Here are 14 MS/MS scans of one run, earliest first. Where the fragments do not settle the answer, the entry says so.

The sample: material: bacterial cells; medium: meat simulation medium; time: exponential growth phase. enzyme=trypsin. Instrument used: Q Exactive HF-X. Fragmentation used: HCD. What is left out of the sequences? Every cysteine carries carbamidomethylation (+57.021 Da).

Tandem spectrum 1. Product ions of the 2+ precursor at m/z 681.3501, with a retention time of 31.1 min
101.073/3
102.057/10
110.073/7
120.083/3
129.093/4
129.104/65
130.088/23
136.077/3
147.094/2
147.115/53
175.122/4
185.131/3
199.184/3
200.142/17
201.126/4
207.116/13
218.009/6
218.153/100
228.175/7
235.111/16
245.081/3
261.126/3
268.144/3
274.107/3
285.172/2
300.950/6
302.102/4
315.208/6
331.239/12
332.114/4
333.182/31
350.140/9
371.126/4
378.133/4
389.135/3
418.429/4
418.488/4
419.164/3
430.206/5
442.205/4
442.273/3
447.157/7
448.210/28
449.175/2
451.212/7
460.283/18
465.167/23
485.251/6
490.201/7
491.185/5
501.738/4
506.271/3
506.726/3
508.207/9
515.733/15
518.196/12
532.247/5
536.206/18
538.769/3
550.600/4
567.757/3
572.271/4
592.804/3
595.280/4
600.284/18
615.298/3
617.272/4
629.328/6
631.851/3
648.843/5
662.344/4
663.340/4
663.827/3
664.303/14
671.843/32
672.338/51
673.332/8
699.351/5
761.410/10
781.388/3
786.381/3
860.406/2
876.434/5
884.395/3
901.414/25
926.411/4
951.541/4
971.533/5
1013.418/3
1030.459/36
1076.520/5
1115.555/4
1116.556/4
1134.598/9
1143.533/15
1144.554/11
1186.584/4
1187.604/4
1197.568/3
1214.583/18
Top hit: QRAEDVSDELAK with an M+1 precursor
Confidence: confident, 99%
Lower-ranked matches: none in contention
Intensity explained: 62%
Organism: Carnobacterium maltaromaticum
Observed mass: 1360.686 Da (M+1 peak)
Fragment matches: 101.07 a1 | 102.06 imm(E) | 129.10 y1-H2O | 130.09 y1-NH3 | 147.12 y1 | 185.13 internal LA | 200.14 y2-H2O | 201.13 y2-NH3 | 218.15 y2 | 245.08 internal ED | 268.14 b2-NH3 | 285.17 b2 | 331.24 y3 | 332.11 internal SDE | 430.21 y8-NH3++ | 442.21 b8-H2O++ | 442.27 y4-H2O | 451.21 b8++ | 460.28 y4 | 485.25 b4 | 506.73 b9-H2O++ | 515.73 b9++ | 538.77 y10++ | 572.27 b10++ | 600.28 b5 | 662.34 y6 | 671.84 prec-H2O++ | 672.34 prec-NH3++ | 699.35 b6 | 761.41 y7 | 786.38 b7 | 876.43 y8 | 884.40 b8-NH3 | 901.41 b8 | 1013.42 b9-NH3 | 1030.46 b9 | 1076.52 y10 | 1115.56 a10 | 1116.56 a10 M+1 | 1143.53 b10 | 1186.58 a11 | 1197.57 b11-NH3 | 1214.58 b11

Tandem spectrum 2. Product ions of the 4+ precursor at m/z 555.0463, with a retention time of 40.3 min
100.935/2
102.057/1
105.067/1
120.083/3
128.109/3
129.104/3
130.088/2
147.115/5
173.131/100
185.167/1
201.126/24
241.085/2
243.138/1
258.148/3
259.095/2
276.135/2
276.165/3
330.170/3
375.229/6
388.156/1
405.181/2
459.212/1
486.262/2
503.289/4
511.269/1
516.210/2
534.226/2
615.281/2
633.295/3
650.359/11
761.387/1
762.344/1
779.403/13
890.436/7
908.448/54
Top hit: unassigned
Observed mass: 2216.156 Da

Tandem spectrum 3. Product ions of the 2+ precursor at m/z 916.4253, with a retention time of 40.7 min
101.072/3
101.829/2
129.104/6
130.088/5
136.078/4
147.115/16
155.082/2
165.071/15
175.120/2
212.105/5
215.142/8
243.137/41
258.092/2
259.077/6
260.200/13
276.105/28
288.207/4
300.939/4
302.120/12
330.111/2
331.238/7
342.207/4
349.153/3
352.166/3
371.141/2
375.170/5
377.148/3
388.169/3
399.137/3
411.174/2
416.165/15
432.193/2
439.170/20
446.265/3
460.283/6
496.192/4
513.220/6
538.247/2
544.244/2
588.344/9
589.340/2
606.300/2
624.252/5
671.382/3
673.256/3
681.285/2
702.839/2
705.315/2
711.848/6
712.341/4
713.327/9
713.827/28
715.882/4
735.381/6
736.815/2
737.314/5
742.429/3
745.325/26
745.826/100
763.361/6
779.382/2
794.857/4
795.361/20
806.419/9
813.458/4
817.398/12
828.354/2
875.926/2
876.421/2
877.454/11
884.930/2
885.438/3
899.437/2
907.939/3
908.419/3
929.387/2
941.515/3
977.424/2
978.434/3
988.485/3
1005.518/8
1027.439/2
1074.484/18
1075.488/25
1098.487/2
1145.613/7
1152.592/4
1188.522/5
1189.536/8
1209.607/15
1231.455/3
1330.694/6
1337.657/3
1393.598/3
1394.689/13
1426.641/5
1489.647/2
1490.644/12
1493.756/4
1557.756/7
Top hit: LEVPGM[Oxidation]NPCPNCGELK with an M+1 precursor
Confidence: fairly confident, 90%
Lower-ranked matches: LEVP[Oxidation]GMNPCPNCGELK with an M+1 precursor - doubtful, 5%
The site of the modification is ambiguous.
Intensity explained: 54%
Observed mass: 1830.836 Da (M+1 peak)
Fragment matches under the best match: 129.10 y1-H2O | 130.09 y1-NH3 | 147.12 y1 | 215.14 a2 | 243.14 b2 | 260.20 y2 | 302.12 internal PGM[Oxidation] | 342.21 b3 | 416.17 internal PGM[Oxidation]N | 446.27 y4 | 513.22 internal PGM[Oxidation]NP | 606.30 y5 | 673.26 internal PGM[Oxidation]NPC | 713.33 y13-CH4SO++ | 713.83 y13-CH4SO++ M+1 | 736.82 y13-NH3++ | 737.31 y13-NH3++ M+1 | 745.33 y13++ | 745.83 y13++ M+1 | 794.86 y14++ | 795.36 y14++ M+1 | 817.40 y7 | 977.42 y8 | 978.43 y8 M+1 | 1074.48 y9 | 1075.49 y9 M+1 | 1188.52 y10 | 1489.65 y13 | 1490.64 y13 M+1

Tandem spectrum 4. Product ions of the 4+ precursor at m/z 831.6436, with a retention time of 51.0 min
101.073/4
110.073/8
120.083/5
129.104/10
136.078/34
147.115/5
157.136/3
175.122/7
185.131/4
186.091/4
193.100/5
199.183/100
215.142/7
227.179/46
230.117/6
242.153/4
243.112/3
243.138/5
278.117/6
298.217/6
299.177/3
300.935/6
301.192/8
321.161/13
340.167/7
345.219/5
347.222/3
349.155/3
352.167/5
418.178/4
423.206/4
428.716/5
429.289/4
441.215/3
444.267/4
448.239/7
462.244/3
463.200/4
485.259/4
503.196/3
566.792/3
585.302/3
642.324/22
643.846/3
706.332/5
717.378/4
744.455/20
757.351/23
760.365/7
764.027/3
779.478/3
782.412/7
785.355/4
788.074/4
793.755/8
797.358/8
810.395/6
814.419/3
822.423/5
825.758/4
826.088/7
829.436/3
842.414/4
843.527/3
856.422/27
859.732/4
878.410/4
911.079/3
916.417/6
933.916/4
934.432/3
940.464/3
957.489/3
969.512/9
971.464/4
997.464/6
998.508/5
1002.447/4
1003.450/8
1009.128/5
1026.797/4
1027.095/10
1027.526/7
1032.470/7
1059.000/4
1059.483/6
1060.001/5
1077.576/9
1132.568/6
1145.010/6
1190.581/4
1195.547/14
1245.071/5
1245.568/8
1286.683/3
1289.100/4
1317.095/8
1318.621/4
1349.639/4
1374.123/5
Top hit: IIAGGYNGSVTGDLHCIDEGCYIVDGHCLR with an M+2 precursor
Confidence: leaning, 80%
Lower-ranked matches: IIAGGYN[Deamidated]GSVTGDLHCIDEGCYIVDGHCLR with an M+1 precursor - doubtful, 20%
The extra dalton could be deamidation or an isotope peak.
Organism: Carnobacterium maltaromaticum
Observed mass: 3322.545 Da (M+2 peak)
Fragment matches under the best match: 110.07 imm(H) | 136.08 imm(Y) | 157.14 internal IA-CO | 175.12 y1 | 185.13 internal IA | 186.09 internal AGG | 199.18 a2 | 227.18 b2 | 242.15 internal IAG | 278.12 internal YN | 298.22 b3 | 299.18 internal IAGG | 349.16 internal AGGY | 423.21 internal GDLH | 428.72 y7++ | 448.24 y3 | 485.26 y8++ | 566.79 y9++ | 585.30 y4 | 642.32 y5 | 706.33 y17+++ | 757.35 y6 | 797.36 y13++ | 856.42 y7 | 878.41 y23+++ | 916.42 y24+++ | 933.92 y15++ | 969.51 y8 | 1002.45 y16++ | 1032.47 y28+++ | 1059.00 y17++ | 1132.57 y9 | 1145.01 y19++ | 1195.55 y20++ | 1245.07 y21++ | 1245.57 y21++ M+1 | 1317.10 y23++ | 1349.64 y11 | 1374.12 y24++

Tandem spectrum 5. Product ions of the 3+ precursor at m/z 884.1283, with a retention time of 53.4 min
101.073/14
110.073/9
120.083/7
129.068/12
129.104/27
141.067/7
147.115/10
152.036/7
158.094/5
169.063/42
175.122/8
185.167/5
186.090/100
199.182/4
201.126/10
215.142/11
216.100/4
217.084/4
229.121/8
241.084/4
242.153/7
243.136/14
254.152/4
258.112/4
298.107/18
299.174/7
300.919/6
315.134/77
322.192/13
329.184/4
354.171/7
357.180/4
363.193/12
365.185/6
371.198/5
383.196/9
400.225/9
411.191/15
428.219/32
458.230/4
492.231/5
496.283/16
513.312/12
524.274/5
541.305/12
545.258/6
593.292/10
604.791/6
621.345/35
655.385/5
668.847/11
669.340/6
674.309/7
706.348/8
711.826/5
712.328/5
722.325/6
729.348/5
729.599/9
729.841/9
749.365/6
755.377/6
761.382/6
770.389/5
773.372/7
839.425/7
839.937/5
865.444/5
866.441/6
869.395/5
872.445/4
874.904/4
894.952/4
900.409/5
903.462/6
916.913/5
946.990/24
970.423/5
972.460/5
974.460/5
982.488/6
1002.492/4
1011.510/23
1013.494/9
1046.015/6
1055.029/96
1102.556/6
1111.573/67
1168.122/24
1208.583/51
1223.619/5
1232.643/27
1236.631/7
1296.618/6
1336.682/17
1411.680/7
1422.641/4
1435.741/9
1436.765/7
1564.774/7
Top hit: GQELLSESQLEVKPELFETESEK with an M+1 precursor
Confidence: confident, 99%
Lower-ranked matches: none in contention
Intensity explained: 73%
Organism: Carnobacterium maltaromaticum
Observed mass: 2649.363 Da (M+1 peak)
Fragment matches: 101.07 imm(Q) | 120.08 imm(F) | 129.10 y1-H2O | 147.12 y1 | 158.09 a2 | 169.06 b2-NH3 | 186.09 b2 | 201.13 internal LS | 215.14 internal EL-CO | 216.10 internal SQ | 217.08 internal SE | 229.12 internal EV | 242.15 internal QL | 243.14 internal EL | 258.11 internal QE | 298.11 b3-NH3 | 315.13 b3 | 329.18 internal SQL | 363.19 y3 | 371.20 internal QEL | 400.23 a4 | 411.19 b4-NH3 | 428.22 b4 | 458.23 internal ESQL | 492.23 y4 | 513.31 a5 | 524.27 b5-NH3 | 541.31 b5 | 593.29 y5 | 604.79 y10++ | 668.85 y11++ | 722.33 y6 | 839.43 y14++ | 869.40 y7 | 894.95 y15-NH3++ | 903.46 y15++ | 946.99 y16++ | 972.46 b9 | 982.49 y8 | 1002.49 y17-H2O++ | 1011.51 y17++ | 1046.02 y18-H2O++ | 1055.03 y18++ | 1102.56 y19-H2O++ | 1111.57 y19++ | 1168.12 y20++ | 1208.58 y10 | 1223.62 y21-H2O++ | 1232.64 y21++ | 1336.68 y11 | 1435.74 y12 | 1564.77 y13

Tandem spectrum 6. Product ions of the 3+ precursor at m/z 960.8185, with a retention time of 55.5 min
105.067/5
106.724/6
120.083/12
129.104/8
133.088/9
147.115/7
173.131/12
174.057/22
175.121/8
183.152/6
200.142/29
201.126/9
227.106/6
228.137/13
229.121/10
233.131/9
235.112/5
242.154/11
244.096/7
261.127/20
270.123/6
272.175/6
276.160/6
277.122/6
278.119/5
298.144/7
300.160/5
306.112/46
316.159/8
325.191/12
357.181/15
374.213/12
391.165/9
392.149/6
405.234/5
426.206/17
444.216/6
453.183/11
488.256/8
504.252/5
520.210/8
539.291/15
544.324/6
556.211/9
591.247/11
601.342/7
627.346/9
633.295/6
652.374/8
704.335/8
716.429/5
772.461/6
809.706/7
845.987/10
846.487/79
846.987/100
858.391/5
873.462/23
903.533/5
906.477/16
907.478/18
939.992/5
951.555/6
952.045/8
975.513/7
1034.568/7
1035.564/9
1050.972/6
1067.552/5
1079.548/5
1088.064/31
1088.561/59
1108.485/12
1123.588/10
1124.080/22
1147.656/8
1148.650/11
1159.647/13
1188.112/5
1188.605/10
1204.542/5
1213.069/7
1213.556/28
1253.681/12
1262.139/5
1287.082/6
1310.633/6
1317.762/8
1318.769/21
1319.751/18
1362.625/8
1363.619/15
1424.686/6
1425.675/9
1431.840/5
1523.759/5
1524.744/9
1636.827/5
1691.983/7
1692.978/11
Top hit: GAIDFEAPEAQ[Deamidated]IIVNNEGHPEEIVMR with an M+1 precursor
Confidence: tentative, 50%
Lower-ranked matches: GAIDFEAPEAQIIVN[Deamidated]NEGHPEEIVMR with an M+1 precursor - doubtful, 35%
Organism: Carnobacterium maltaromaticum
Observed mass: 2879.434 Da (M+1 peak)
Fragment matches under the best match: 120.08 imm(F) | 175.12 y1 | 242.15 b3 | 357.18 b4 | 405.23 y3 | 504.25 b5 | 633.30 b6 | 704.34 b7 | 873.46 y7 | 939.99 y16++ | 975.51 y17++ | 1067.55 y9 | 1079.55 y19-H2O++ | 1088.56 y19++ | 1124.08 y20++ | 1188.61 y21++ | 1262.14 y22++ | 1310.63 y11 | 1424.69 y12 | 1523.76 y13 | 1636.83 y14

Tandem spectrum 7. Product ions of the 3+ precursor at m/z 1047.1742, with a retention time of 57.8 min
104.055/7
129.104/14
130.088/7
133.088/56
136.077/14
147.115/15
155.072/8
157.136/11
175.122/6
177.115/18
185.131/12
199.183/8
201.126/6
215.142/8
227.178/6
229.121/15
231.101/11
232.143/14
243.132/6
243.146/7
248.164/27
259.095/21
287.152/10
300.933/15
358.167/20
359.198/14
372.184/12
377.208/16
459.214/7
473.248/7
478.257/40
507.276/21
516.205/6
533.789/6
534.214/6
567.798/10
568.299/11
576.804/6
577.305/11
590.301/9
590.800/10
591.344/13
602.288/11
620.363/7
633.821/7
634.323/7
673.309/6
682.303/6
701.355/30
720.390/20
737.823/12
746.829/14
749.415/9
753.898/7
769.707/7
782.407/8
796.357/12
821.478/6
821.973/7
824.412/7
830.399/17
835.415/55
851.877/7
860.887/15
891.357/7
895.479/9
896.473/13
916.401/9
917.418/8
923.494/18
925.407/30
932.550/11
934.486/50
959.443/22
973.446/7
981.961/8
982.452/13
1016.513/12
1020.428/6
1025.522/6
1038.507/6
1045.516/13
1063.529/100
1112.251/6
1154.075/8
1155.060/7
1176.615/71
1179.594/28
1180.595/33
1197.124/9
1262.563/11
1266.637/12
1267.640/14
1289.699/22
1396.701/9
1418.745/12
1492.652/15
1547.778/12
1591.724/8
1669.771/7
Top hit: NKTEEVEESTDTEVEELIEVDELTETK with an M+1 precursor
Confidence: confident, 99%
Lower-ranked matches: none in contention
Intensity explained: 59%
Organism: Carnobacterium maltaromaticum
Observed mass: 3138.501 Da (M+1 peak)
Fragment matches: 129.10 y1-H2O | 130.09 y1-NH3 | 147.12 y1 | 199.18 internal LI-CO | 201.13 internal EV-CO | 215.14 internal LT | 227.18 internal LI | 229.12 internal EV | 231.10 internal TE | 243.15 b2 | 248.16 y2 | 259.10 internal EE | 358.17 internal EEV | 359.20 y3-H2O | 372.18 internal EEL | 377.21 y3 | 459.21 internal TEEV | 478.26 y4 | 591.34 y5 | 602.29 b5 | 682.30 b12++ | 701.36 b6 | 720.39 y6 | 737.82 b13-H2O++ | 746.83 b13++ | 796.36 b14++ | 830.40 b7 | 835.42 y7 | 851.88 b15-H2O++ | 860.89 b15++ | 916.40 b16-H2O++ | 925.41 b16++ | 934.49 y8 | 959.44 b8 | 973.45 b17-NH3++ | 1038.51 y18-NH3++ | 1045.52 y9-H2O | 1063.53 y9 | 1155.06 y20++ | 1176.62 y10 | 1262.56 b11 | 1289.70 y11 | 1418.75 y12 | 1492.65 b13 | 1547.78 y13 | 1591.72 b14

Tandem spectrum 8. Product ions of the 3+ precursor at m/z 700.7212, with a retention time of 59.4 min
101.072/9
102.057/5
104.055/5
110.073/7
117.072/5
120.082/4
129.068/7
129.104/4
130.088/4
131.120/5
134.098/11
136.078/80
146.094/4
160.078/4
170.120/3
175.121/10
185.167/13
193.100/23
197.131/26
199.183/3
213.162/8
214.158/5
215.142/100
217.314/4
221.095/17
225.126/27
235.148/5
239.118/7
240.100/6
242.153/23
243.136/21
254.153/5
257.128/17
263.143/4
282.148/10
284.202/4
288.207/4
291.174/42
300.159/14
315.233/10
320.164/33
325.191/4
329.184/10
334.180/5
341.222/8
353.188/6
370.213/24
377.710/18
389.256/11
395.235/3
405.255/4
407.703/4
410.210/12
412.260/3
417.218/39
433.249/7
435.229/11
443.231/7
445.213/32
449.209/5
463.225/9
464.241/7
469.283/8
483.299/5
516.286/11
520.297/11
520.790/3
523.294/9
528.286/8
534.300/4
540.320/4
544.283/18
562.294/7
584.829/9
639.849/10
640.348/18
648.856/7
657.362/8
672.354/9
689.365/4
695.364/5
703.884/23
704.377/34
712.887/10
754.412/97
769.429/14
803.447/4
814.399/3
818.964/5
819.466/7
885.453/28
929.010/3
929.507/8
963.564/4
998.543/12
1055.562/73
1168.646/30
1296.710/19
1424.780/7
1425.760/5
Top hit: EIGYVIQQIGLMPHMTIR with an M+1 precursor
Confidence: confident, 99%
Lower-ranked matches: none in contention
Intensity explained: 79%
Organism: Carnobacterium maltaromaticum
Observed mass: 2099.142 Da (M+1 peak)
Fragment matches: 101.07 imm(Q) | 102.06 a1 | 104.06 imm(M) | 110.07 imm(H) | 136.08 imm(Y) | 175.12 y1 | 185.17 internal VI-CO | 193.10 internal GY-CO | 213.16 internal VI | 214.16 internal IQ-CO | 215.14 a2 | 221.10 internal GY | 225.13 b2-H2O | 235.15 internal YV-CO | 242.15 internal IQ | 243.14 b2 | 257.13 internal QQ | 263.14 internal YV | 282.15 b3-H2O | 284.20 internal IGL | 288.21 y2 | 300.16 b3 | 320.16 internal GYV | 329.18 y5++ | 334.18 internal IGY | 341.22 internal VIQ | 370.21 internal IQQ | 377.71 y6++ | 389.26 y3 | 412.26 internal QIGL | 433.25 internal IGYV | 435.23 a4 | 443.23 y7++ | 445.21 b4-H2O | 463.23 b4 | 469.28 internal VIQQ | 483.30 internal IQQI | 520.30 y4 | 528.29 y9++ | 534.30 a5 | 544.28 b5-H2O | 562.29 b5 | 584.83 y10++ | 639.85 y11-H2O++ | 640.35 y11-NH3++ | 648.86 y11++ | 657.36 y5 | 703.88 y12-H2O++ | 704.38 y12-NH3++ | 712.89 y12++ | 754.41 y6 | 769.43 y13++ | 803.45 b7 | 818.96 y14++ | 819.47 y14++ M+1 | 885.45 y7 | 929.01 y16++ | 929.51 y16++ M+1 | 998.54 y8 | 1055.56 y9 | 1168.65 y10 | 1296.71 y11 | 1424.78 b13-H2O | 1425.76 b13-NH3

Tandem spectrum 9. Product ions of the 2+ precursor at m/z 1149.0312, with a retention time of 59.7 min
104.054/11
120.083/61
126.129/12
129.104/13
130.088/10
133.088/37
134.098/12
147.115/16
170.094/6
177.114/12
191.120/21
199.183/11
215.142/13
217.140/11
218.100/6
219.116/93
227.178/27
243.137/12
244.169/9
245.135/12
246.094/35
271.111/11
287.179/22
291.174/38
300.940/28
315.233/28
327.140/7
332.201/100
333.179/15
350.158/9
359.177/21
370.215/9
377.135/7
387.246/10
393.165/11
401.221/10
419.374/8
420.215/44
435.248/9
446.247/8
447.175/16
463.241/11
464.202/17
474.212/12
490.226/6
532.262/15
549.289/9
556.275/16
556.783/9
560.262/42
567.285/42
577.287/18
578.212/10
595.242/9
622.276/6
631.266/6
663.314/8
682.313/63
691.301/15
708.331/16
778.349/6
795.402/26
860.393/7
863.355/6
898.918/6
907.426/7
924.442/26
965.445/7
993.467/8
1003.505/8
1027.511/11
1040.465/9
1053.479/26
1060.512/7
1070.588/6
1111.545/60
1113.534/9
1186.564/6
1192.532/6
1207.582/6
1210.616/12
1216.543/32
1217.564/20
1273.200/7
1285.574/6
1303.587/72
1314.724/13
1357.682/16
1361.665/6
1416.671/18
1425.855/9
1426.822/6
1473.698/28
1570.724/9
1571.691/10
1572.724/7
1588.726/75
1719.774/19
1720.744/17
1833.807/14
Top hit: FAIMNMN[Deamidated]GLSYEEIDFSGEK with an M+1 precursor
Confidence: fairly confident, 90%
Lower-ranked matches: none in contention
Intensity explained: 61%
Organism: Carnobacterium maltaromaticum
Observed mass: 2296.048 Da (M+1 peak)
Fragment matches: 104.05 imm(M) | 120.08 imm(F) | 129.10 y1-H2O | 130.09 y1-NH3 | 147.12 y1 | 191.12 a2 | 215.14 internal EI-CO | 217.14 internal IM-CO | 218.10 internal MN-CO | 219.12 b2 | 243.14 internal EI | 245.14 internal IM | 246.09 internal MN | 332.20 b3 | 333.18 y3 | 359.18 internal IMN | 377.14 internal MNM | 420.22 y4 | 435.25 a4 | 463.24 b4 | 490.23 internal IMNM | 549.29 a5 | 560.26 b5-NH3 | 567.29 y5 | 577.29 b5 | 682.31 y6 | 691.30 b6-NH3 | 708.33 b6 | 795.40 y7 | 860.39 y15++ | 863.36 b8-NH3 | 924.44 y8 | 993.47 b9 | 1053.48 y9 | 1216.54 y10 | 1285.57 y11-H2O | 1303.59 y11 | 1416.67 y12 | 1473.70 y13 | 1570.72 y14-H2O | 1571.69 y14-NH3 | 1588.73 y14 | 1719.77 y15 | 1833.81 y16

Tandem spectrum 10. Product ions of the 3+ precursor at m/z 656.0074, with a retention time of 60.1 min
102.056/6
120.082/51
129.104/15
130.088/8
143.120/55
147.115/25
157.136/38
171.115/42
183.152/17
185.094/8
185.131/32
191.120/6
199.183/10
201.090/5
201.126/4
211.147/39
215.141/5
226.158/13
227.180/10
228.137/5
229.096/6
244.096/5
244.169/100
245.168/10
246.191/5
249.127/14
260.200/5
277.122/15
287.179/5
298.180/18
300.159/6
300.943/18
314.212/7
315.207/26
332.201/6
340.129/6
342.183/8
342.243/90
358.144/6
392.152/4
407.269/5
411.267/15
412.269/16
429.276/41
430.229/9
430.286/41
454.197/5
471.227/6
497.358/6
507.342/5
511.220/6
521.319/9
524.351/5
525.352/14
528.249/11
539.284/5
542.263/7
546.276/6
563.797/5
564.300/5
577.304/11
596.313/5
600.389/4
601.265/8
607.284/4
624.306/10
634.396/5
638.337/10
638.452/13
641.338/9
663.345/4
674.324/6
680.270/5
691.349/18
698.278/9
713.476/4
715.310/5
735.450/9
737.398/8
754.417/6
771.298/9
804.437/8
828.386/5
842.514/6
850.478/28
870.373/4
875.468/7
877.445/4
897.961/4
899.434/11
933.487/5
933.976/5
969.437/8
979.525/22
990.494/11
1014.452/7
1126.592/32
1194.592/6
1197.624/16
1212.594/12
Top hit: VAENNLIVVDALNFDAPK with an aluminium ion in place of three protons (+23.958 Da) (unlocalised)
Confidence: fairly confident, 90%
Lower-ranked matches: none in contention
Organism: Carnobacterium maltaromaticum
Observed mass: 1965.000 Da
Fragment matches: 102.06 imm(E) | 120.08 imm(F) | 129.10 y1-H2O | 130.09 y1-NH3 | 143.12 a2 | 147.12 y1 | 171.12 b2 | 226.16 y2-H2O | 244.17 y2 | 298.18 y3-NH3 | 300.16 b3 | 315.21 y3 | 342.18 internal NNL | 430.23 y4 | 471.23 internal ENNL | 511.22 b5-NH3 | 528.25 b5 | 577.30 y5 | 624.31 b6-NH3 | 641.34 b6 | 663.35 y12++ | 674.32 y6-NH3 | 691.35 y6 | 737.40 b7-NH3 | 754.42 b7 | 804.44 y7 | 875.47 y8 | 933.98 y17++ | 1014.45 y9 | 1194.59 y11-H2O | 1212.59 y11

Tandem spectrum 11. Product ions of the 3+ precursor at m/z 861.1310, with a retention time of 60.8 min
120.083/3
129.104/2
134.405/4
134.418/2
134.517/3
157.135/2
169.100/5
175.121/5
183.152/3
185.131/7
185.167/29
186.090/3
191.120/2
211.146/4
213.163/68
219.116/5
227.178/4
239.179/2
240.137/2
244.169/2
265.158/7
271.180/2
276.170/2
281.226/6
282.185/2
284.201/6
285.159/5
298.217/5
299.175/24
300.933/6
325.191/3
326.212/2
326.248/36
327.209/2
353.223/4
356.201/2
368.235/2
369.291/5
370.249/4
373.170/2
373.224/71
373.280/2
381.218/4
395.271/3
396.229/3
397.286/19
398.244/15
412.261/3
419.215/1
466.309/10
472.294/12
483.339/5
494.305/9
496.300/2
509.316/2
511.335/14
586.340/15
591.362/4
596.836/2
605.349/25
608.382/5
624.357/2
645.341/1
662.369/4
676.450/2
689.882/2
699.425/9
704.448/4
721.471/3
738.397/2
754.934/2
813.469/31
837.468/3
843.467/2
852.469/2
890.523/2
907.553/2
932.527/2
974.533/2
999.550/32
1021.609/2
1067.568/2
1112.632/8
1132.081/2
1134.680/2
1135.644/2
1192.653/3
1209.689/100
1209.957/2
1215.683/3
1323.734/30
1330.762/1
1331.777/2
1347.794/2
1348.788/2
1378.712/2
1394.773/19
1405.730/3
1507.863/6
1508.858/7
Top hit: FAVEDAYQAIEKPVEGTMITVIR with an M+1 precursor
Confidence: tentative, 50%
Lower-ranked matches: none in contention
Observed mass: 2580.371 Da (M+1 peak)
Fragment matches: 120.08 imm(F) | 175.12 y1 | 191.12 a2 | 219.12 b2 | 271.18 y2-NH3 | 370.25 y3-NH3 | 890.52 y8 | 974.53 y17++ | 1067.57 y19++ | 1132.08 y20++ | 1215.68 y11

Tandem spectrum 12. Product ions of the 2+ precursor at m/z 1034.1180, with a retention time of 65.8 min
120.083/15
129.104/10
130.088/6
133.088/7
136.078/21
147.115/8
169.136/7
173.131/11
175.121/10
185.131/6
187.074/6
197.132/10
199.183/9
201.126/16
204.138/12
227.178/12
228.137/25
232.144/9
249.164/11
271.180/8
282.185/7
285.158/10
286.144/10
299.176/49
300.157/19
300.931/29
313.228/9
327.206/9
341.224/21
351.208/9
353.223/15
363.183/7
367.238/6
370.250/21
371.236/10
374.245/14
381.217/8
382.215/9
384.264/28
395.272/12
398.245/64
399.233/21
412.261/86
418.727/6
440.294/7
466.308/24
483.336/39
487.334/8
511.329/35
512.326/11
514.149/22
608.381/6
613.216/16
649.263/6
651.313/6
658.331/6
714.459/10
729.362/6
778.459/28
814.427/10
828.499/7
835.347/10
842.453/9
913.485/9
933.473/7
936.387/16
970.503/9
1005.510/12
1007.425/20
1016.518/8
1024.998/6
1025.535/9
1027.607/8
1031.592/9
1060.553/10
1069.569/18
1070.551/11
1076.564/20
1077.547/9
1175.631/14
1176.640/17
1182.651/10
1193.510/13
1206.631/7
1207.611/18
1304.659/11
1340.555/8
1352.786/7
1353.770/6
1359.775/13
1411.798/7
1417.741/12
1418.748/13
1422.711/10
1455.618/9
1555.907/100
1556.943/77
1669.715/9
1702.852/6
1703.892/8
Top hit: GGIIAVPVGQFEAIQVLGIGK with an M+1 precursor
Confidence: confident, 99%
Lower-ranked matches: none in contention
Intensity explained: 39%
Organism: Carnobacterium maltaromaticum
Observed mass: 2066.221 Da (M+1 peak)
Fragment matches: 120.08 imm(F) | 129.10 y1-H2O | 130.09 y1-NH3 | 147.12 y1 | 204.14 y2 | 228.14 b3 | 285.16 internal VGQ | 313.23 a4 | 341.22 b4 | 353.22 internal VPVG | 367.24 internal AVPV | 374.25 y4 | 382.22 internal PVGQ | 384.26 a5 | 398.25 internal QVLG | 412.26 b5 | 483.34 a6 | 487.33 y5 | 511.33 b6 | 608.38 b7 | 658.33 internal PVGQFE | 714.46 y7 | 778.46 y15++ | 1352.79 b14 | 1359.78 y13 | 1555.91 y15

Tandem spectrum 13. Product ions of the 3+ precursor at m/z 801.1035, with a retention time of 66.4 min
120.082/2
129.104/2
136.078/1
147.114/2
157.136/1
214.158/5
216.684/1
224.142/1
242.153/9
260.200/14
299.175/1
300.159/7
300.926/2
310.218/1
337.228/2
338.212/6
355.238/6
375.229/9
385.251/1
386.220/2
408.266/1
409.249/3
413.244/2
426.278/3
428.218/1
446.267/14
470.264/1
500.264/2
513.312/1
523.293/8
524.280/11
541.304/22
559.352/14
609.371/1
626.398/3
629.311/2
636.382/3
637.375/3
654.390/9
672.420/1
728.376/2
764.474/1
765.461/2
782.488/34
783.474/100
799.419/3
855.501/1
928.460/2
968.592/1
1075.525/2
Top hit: KDIVSIAQILNEFEAVENPNR with an M+2 precursor
Confidence: fairly confident, 90%
Lower-ranked matches: none in contention
Intensity explained: 6%
Organism: Carnobacterium maltaromaticum
Observed mass: 2400.289 Da (M+2 peak)
Fragment matches: 120.08 imm(F) | 386.22 y3 | 500.26 y4 | 629.31 y5 | 728.38 y6 | 799.42 y7 | 855.50 b8 | 928.46 y8 | 968.59 b9 | 1075.53 y9

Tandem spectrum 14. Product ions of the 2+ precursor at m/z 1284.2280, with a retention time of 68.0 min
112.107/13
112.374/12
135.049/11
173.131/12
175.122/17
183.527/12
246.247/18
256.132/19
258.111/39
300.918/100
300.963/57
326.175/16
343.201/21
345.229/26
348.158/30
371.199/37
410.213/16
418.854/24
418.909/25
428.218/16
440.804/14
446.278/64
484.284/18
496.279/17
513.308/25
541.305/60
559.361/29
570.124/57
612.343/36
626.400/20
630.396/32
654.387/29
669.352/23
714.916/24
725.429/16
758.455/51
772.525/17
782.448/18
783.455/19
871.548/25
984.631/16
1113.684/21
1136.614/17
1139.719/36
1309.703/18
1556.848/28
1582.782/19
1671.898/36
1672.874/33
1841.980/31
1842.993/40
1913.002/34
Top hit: AGEILGIAGIDGNGQSELIQAITGLR with an M+1 precursor
Confidence: fairly confident, 90%
Lower-ranked matches: none in contention
Intensity explained: 52%
Organism: Carnobacterium maltaromaticum
Observed mass: 2566.441 Da (M+1 peak)
Fragment matches: 175.12 y1 | 258.11 b3 | 343.20 a4 | 345.23 y3 | 371.20 b4 | 446.28 y4 | 484.28 b5 | 513.31 a6 | 541.31 b6 | 559.36 y5 | 630.40 y6 | 654.39 b7 | 725.43 b8 | 758.46 y7 | 782.45 b9 | 783.46 b9 M+1 | 871.55 y8 | 984.63 y9 | 1113.68 y10 | 1556.85 y15 | 1582.78 b17 | 1671.90 y16 | 1841.98 y18 | 1842.99 y18 M+1 | 1913.00 y19